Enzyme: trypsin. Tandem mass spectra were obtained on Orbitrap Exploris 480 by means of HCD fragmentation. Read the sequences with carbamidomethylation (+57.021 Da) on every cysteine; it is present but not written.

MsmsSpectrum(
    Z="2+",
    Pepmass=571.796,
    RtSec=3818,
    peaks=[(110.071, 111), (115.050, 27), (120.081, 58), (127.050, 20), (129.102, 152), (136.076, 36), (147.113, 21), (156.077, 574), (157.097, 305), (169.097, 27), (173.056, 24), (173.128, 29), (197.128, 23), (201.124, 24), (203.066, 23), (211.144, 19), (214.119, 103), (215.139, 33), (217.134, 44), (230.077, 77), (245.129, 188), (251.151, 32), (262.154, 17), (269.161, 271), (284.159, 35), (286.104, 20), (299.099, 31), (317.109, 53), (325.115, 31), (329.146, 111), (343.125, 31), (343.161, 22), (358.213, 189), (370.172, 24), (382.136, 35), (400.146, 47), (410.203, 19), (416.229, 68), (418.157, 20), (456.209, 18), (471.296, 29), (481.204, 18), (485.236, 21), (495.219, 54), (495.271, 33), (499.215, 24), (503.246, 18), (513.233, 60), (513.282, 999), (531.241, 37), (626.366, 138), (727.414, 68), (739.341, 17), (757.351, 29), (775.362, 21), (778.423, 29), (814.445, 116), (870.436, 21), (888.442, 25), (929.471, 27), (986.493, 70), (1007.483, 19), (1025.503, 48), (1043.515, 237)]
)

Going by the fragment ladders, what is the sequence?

Precursor m/z 571.796, charge 2+, neutral mass 1141.577 Da.

With water plus a proton (19.018) as the starting point, the y ladder from the C-terminus reads:
y1 156.077: +137.059 = H
y2 269.161: +113.084 = L/I
y3 416.229: +147.068 = F
y4 513.282: +97.053 = P
y5 626.366: +113.084 = L/I
y6 727.414: +101.048 = T
y7 814.445: +87.031 = S
y8 929.471: +115.026 = D
y9 986.493: +57.022 = G
y10 1043.515: +57.022 = G
Last y -> MH+ (whole peptide): 99.07 = V

b ions read from the N-terminal end; the starting point is a proton (1.007):
b? 157.097: +156.090 = a gap that may be R, or G + V (this step gives no order)
b? 214.119: +57.022 = G
b? 329.146: +115.027 = D

Answer: the peptide is VGGDSTLPFLH, with calculated mass 1141.577 Da. The ladders do not distinguish L from I.

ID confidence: almost certain
Explained peaks:
110.07 → imm H
115.05 → internal GG
120.08 → imm F
129.10 → a_2
156.08 → y_1
157.10 → b_2
173.06 → internal GD
197.13 → internal TL-H2O
203.07 → internal DS
211.14 → internal LP
214.12 → b_3
215.14 → internal TL
217.13 → internal PF-CO
230.08 → internal GGD
245.13 → internal PF
251.15 → y_2-H2O
269.16 → y_2
317.11 → internal GGDS
329.15 → b_4
358.21 → internal LPF
416.23 → y_3
471.30 → internal LPFL
495.27 → y_4-H2O
499.22 → b_6-H2O
513.28 → y_4
626.37 → y_5
727.41 → y_6
814.45 → y_7
929.47 → y_8
986.49 → y_9
1025.50 → y_10-H2O
1043.52 → y_10